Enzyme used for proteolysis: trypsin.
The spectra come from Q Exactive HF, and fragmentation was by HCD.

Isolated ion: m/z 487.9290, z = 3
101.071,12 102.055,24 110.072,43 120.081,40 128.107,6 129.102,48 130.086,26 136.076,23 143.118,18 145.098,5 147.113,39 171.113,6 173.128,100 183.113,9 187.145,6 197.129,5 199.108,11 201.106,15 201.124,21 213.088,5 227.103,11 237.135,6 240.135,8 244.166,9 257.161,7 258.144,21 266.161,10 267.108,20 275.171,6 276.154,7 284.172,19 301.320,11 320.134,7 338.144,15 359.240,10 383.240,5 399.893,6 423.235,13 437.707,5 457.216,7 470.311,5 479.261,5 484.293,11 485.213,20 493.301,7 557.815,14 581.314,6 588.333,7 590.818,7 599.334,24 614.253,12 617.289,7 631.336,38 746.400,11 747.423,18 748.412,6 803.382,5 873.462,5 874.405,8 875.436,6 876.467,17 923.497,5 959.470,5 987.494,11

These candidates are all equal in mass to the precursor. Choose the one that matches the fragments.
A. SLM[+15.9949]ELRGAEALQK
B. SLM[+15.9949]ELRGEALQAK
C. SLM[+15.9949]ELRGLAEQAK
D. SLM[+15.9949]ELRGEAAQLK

Select A (SLM[+15.9949]ELRGAEALQK). Number of matched b and y ions: 8 for A, 6 for B, 6 for C and 6 for D.

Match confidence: 0.99
Matched peaks: 147.113: y1, 275.171: y2, 588.333: y5, 493.301: y9^2+, 557.815: y10^2+, 631.336: y11^2+, 201.124: b2, 746.400: b6, 129.102: y1-18, 130.086: y1-17, 257.161: y2-18, 258.144: y2-17, 484.293: y9-18^2+, 599.334: y11-64^2+, 183.113: b2-18, 173.128: a2, 101.071: imm(Q), 102.055: imm(E)